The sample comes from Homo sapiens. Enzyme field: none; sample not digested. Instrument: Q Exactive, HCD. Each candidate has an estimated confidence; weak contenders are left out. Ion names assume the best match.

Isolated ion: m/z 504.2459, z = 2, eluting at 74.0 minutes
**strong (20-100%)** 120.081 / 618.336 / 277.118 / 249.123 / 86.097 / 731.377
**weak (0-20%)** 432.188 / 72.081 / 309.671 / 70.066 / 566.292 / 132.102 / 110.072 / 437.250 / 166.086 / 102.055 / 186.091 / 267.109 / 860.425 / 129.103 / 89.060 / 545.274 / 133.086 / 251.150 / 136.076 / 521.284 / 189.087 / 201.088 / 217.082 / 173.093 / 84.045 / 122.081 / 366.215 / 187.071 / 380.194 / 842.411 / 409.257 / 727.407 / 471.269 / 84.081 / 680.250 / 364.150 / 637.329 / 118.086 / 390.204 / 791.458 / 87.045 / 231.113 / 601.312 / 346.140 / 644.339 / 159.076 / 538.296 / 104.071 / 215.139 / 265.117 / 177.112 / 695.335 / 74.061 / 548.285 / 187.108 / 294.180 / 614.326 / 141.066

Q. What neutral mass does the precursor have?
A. Taking the proton mass 1.00728 off the m/z and then multiplying by 2 gives 1006.477 Da.

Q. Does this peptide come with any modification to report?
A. None to report.

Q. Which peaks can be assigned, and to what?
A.
120.081 Imm-F
277.118 b2
249.123 a2
86.097 Imm-L/I
731.377 y6
432.188 y3
72.081 Imm-V
110.072 Imm-H
437.250 internal SVIH
166.086 y1
102.055 Imm-E
267.109 internal HE
860.425 y7
545.274 y4
251.150 internal IH
189.087 internal ES-CO
217.082 internal ES
84.045 Imm-E-H2O
380.194 internal IHE
842.411 b7
364.150 b3
346.140 b3-H2O
644.339 y5
187.108 internal SV

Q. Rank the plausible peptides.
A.
1. FESVIHEF, 0.99

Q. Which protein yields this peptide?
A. Dolichyl-diphosphooligosaccharide--protein glycosyltransferase subunit STT3A (STT3A, P46977), residues 41 to 48.